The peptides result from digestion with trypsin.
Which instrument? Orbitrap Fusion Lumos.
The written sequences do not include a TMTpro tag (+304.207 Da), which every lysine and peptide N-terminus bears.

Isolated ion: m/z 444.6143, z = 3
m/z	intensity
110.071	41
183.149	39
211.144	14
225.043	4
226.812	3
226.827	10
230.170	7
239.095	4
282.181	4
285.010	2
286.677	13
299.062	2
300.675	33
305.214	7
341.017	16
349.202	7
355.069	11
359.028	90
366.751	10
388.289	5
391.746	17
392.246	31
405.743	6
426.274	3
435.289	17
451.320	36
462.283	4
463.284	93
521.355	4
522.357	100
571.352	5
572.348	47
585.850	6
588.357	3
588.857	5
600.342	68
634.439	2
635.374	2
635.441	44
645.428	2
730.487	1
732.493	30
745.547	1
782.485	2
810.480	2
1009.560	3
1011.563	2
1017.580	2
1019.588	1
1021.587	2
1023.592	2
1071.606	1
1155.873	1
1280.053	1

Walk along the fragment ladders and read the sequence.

The uncharged mass of the precursor at m/z 444.6143 (3+) is 1330.821 Da.

We read the y series from the C-terminus, starting from water plus a proton (19.018):
y1 451.320: +432.302 = K(+304.21)
y2 522.357: +71.037 = A
y3 635.441: +113.084 = L/I
y4 732.493: +97.052 = P
MH+ exceeds the last y ion by 599.34, corresponding to a gap (residues unknown)

The b-ion series, read from the N-terminus, with a start of 1.007 (one proton):
b1 392.246: +391.239 = S with the terminal +304.21
b2 463.284: +71.038 = A
b3 600.342: +137.058 = H
b5 810.480: +210.138 = a gap consistent with L/I + P
From: last b ion; to: whole peptide (MH+ - H2O); difference: 503.34 = a gap consistent with A + K(+304.21)

So the match is SAHPLAK, and its mass works out to 1330.822 Da. These steps cannot tell L from I.

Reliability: 99%
Interpreted peaks:
  522.357 y2
  463.284 b2
  600.342 b3
  572.348 a3
  635.441 y3
  110.071 imm(H)
  183.149 PL-28 internal
  451.320 y1
  300.675 b3^2
  392.246 b1
  732.493 y4
  211.144 PL internal
  366.751 y4^2
  349.202 b4^2
  305.214 whole tag
  405.743 b5^2
  282.181 PLA internal
  462.283 y6-17^2
  810.480 b5
  782.485 a5